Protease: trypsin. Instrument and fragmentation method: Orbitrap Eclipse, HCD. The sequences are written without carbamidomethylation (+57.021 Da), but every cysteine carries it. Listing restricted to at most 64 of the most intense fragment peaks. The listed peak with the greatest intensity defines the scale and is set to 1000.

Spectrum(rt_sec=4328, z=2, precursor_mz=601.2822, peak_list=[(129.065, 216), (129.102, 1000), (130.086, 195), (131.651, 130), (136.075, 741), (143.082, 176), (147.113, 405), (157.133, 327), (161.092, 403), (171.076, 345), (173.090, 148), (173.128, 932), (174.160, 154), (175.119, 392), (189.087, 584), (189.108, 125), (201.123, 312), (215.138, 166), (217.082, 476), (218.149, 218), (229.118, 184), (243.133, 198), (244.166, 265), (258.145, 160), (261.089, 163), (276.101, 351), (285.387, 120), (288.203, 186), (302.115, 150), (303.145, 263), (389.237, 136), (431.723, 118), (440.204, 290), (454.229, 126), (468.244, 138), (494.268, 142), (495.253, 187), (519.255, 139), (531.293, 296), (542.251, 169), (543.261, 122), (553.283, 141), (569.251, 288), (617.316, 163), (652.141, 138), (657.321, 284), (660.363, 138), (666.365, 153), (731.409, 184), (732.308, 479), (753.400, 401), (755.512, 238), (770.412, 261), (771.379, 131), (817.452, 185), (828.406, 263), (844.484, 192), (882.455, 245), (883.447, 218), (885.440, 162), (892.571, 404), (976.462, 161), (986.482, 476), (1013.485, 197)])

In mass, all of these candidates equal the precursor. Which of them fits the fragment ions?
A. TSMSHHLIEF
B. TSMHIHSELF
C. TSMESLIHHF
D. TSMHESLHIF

C
Matched b and y fragment ions: 4 for A, 4 for B, 8 for C and 3 for D.

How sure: 99%
Fragment matches:
mz,ion
161.09,a2+
171.08,b2-H2O+
189.09,b2+
302.12,b3-H2O+
303.15,y2+
440.20,y3+
553.28,y4+
666.37,y5+
753.40,y6+
882.46,y7+
1013.49,y8+